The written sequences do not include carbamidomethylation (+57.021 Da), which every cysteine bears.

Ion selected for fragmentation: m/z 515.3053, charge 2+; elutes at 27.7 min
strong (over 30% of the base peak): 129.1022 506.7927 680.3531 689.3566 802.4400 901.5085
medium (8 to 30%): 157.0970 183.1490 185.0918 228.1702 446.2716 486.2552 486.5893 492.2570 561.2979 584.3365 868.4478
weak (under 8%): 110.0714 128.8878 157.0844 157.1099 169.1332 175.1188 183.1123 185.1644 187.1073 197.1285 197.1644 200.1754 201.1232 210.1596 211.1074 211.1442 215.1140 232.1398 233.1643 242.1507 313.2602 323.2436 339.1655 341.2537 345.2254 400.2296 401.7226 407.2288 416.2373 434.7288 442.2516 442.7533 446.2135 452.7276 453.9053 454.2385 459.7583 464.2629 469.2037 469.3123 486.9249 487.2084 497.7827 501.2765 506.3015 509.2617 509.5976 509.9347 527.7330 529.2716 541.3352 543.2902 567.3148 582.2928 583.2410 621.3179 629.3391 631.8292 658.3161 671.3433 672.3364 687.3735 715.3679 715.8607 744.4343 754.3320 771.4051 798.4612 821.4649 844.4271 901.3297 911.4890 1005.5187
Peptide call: KVLQDTLGR
Estimated confidence: 0.99
Also possible: -
Modified residues: none | Molecular formula: C44H80N14O14 | Calculated monoisotopic mass: 1028.5978 Da | Precursor mass error: -1.7 ppm | Bonds covered: 8 of 8 | Protein match: Advillin (AVIL, O75366) | Position in protein: 221-229 | Protein's organism: Homo sapiens | Residues whose order the peaks leave open: none
Peak identities:
175.1188	y(1)
232.1398	y(2)
345.2254	y(3)
446.2716	y(4)
561.2979	y(5)
689.3566	y(6)
802.4400	y(7)
401.7226	y(7)^2+
901.5085	y(8)
228.1702	b(2)
341.2537	b(3)
469.3123	b(4)
584.3365	b(5)
157.1099	y(1)-H2O
215.1140	y(2)-NH3
543.2902	y(5)-H2O
671.3433	y(6)-H2O
672.3364	y(6)-NH3
442.2516	y(8)-H2O^2+
210.1596	b(2)-H2O
211.1442	b(2)-NH3
323.2436	b(3)-H2O
567.3148	b(5)-NH3
200.1754	a(2)
313.2602	a(3)
506.3015	p-H2O^2+
506.7927	p-NH3^2+
242.1507	int LQ

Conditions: The analysed material came from Homo sapiens. Peptides were fragmented with HCD.